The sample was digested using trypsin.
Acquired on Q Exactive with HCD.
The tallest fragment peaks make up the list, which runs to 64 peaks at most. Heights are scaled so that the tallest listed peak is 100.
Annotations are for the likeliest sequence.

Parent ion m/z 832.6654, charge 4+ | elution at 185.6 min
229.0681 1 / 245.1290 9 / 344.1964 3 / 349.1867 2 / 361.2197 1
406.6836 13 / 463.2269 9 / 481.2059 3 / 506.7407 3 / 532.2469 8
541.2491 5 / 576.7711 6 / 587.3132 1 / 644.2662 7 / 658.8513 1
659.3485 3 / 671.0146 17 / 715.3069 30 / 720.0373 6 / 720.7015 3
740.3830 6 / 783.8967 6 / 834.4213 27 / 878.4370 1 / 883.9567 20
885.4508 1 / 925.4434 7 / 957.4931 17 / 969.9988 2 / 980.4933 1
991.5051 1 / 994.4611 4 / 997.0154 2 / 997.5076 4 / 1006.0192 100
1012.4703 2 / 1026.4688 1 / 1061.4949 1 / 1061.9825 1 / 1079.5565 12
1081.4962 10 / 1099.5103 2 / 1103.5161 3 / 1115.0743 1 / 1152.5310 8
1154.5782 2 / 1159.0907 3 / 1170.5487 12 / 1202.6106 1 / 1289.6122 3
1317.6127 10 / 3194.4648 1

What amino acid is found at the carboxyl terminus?
R, that is, arginine.

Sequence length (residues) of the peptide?
Residue count: 30.

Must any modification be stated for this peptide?
Yes. Modification entry: acetylation on the N-terminus.

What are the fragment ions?
361.2197 = y(3) +VSR, 587.3132 = y(5) +PE, 344.1964 = y(9)+++, 658.8513 = y(12)++ +QTG, 740.3830 = y(13)++ +Y, 783.8967 = y(14)++ +S, 834.4213 = y(15)++ +T, 883.9567 = y(16)++ +V, 957.4931 = y(17)++ +F, 1006.0192 = y(18)++ +P, 671.0146 = y(18)+++, 1079.5565 = y(19)++ +F, 720.0373 = y(19)+++, 1115.0743 = y(20)++ +A, 481.2059 = b(4), 644.2662 = b(5) +Y, 715.3069 = b(6) +A, 406.6836 = b(7)++ +P, 925.4434 = b(8) +L, 463.2269 = b(8)++, 1012.4703 = b(9) +S, 506.7407 = b(9)++, 1099.5103 = b(10) +S, 1170.5487 = b(11) +A, 1317.6127 = b(12) +F, 245.1290 = y(2)-NH3, 997.0154 = y(18)-H2O++, 997.5076 = y(18)-NH3++, 994.4611 = b(9)-H2O, 1081.4962 = b(10)-H2O, 541.2491 = b(10)-H2O++, 1152.5310 = b(11)-H2O, 576.7711 = b(11)-H2O++, 1061.4949 = b(19)-H2O++, 1061.9825 = b(19)-NH3++, 1289.6122 = a(12)

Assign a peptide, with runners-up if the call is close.
1. (+42.01)-AETHYAPLSSAFPFVTSYQTGSSRLPEVSR (prob. 0.99)

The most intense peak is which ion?
m/z 1006.0192 is assigned as y(18)++, that is, the last 18 residues (PFVTSYQTGSSRLPEVSR), charge 2+.

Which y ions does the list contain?
y3, y5, y9, y12, y13, y14, y15, y16, y17, y18, y19 and y20.

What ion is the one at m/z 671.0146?
What appears at m/z 671.0146 is y(18)+++, namely the last 18 residues (PFVTSYQTGSSRLPEVSR), charge 3+.

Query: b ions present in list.
b4, b5, b6, b7, b8, b9, b10, b11 and b12.